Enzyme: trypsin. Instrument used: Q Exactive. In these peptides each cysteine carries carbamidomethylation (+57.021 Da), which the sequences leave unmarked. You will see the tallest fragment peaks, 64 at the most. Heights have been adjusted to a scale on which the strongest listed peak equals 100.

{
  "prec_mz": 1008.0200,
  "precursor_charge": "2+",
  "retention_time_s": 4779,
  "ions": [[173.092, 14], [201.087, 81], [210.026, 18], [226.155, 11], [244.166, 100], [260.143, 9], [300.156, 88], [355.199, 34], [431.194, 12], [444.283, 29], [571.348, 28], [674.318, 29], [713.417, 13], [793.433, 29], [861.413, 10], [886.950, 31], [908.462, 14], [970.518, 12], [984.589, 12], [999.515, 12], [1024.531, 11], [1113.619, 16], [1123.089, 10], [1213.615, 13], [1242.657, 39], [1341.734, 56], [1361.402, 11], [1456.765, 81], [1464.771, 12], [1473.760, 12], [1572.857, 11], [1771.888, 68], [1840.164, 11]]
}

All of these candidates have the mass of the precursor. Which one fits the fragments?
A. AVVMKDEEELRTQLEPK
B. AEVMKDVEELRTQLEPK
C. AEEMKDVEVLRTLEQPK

Select B (AEVMKDVEELRTQLEPK).

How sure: 0.90
Matched peaks:
- 244.166: y2
- 300.156: b3
- 201.087: b2
- 1456.765: y12
- 1771.888: b15
- 1341.734: y11
- 1242.657: y10
- 355.199: y3-H2O
- 674.318: b6
- 1113.619: y9
- 173.092: a2
- 984.589: y8
- 999.515: precursor-NH3^2
- 431.194: b4
- 226.155: y2-H2O
- 260.143: int MK